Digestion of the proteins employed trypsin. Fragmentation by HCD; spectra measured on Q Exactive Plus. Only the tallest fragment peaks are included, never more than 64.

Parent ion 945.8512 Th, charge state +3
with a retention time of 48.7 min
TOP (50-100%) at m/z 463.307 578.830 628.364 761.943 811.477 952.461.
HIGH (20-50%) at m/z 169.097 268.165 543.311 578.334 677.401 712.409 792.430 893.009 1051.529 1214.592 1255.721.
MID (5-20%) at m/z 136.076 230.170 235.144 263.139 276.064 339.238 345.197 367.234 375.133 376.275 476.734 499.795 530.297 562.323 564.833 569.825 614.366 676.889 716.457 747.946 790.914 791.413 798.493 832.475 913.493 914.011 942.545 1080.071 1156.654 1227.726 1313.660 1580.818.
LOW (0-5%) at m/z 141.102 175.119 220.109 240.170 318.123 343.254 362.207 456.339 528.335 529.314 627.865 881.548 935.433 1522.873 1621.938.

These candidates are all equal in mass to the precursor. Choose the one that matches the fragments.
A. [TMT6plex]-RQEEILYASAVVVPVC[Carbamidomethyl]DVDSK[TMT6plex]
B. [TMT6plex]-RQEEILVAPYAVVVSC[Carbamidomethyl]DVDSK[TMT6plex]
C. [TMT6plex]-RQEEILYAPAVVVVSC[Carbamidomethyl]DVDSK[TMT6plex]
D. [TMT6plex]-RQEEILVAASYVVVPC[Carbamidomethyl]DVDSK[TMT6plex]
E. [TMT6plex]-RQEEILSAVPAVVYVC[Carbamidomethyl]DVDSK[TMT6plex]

Choice E, [TMT6plex]-RQEEILSAVPAVVYVC[Carbamidomethyl]DVDSK[TMT6plex]. Per candidate, the matched b and y ions number 12 for A, 10 for B, 10 for C, 10 for D and 27 for E.

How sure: 0.99
Annotation:
| m/z | ion |
|---|---|
| 376.275 | y(1)+ |
| 463.307 | y(2)+ |
| 578.334 | y(3)+ |
| 677.401 | y(4)+ |
| 792.430 | y(5)+ |
| 952.461 | y(6)+ |
| 476.734 | y(6)++ |
| 1051.529 | y(7)+ |
| 1214.592 | y(8)+ |
| 1313.660 | y(9)+ |
| 1580.818 | y(12)+ |
| 790.914 | y(12)++ |
| 499.795 | b(6)++ |
| 543.311 | b(7)++ |
| 1156.654 | b(8)+ |
| 578.830 | b(8)++ |
| 1255.721 | b(9)+ |
| 628.364 | b(9)++ |
| 676.889 | b(10)++ |
| 712.409 | b(11)++ |
| 1522.873 | b(12)+ |
| 761.943 | b(12)++ |
| 1621.938 | b(13)+ |
| 811.477 | b(13)++ |
| 893.009 | b(14)++ |
| 942.545 | b(15)++ |
| 1080.071 | b(17)++ |
| 935.433 | y(6)-NH3+ |
| 569.825 | b(8)-H2O++ |
| 1227.726 | a(9)+ |
| 141.102 | internal-PA-CO |
| 169.097 | internal-PA |
| 235.144 | internal-VY-CO |
| 263.139 | internal-VY |
| 268.165 | internal-AVP |
| 276.064 | internal-C[Carbamidomethyl]D |
| 362.207 | internal-VVY |
| 367.234 | internal-VPAV |
| 375.133 | internal-VC[Carbamidomethyl]D |
| 530.297 | internal-PAVVY |
| 136.076 | imm. Y |
| 230.170 | tag ion |
| 791.413 | y(12)++ 13C |